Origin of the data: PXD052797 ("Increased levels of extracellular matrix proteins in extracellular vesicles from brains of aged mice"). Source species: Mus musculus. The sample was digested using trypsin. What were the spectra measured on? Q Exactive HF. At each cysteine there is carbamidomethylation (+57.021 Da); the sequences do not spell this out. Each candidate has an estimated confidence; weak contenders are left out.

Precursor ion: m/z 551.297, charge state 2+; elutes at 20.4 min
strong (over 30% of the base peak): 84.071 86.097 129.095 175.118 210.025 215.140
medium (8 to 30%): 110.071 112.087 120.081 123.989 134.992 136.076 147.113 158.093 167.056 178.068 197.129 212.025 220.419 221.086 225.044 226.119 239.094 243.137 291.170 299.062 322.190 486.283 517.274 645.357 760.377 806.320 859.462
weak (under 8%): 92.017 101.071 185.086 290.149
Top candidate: ELVDKNIDR - 0.99
PTMs: none | Calculated monoisotopic mass: 1100.5826 Da | Matched intensity: 36% | Bond coverage: 5 of 8 | Observed mass: 1100.579 Da | Order not shown by the fragments: E1-L2, V3-D4, N6-I7
Labelled peaks: 86.097 [imm. L/I], 112.087 [imm. R-NH3], 158.093 [y1-NH3], 175.118 [y1], 215.140 [a2], 243.137 [b2], 290.149 [y2], 517.274 [y4], 645.357 [y5], 859.462 [y7]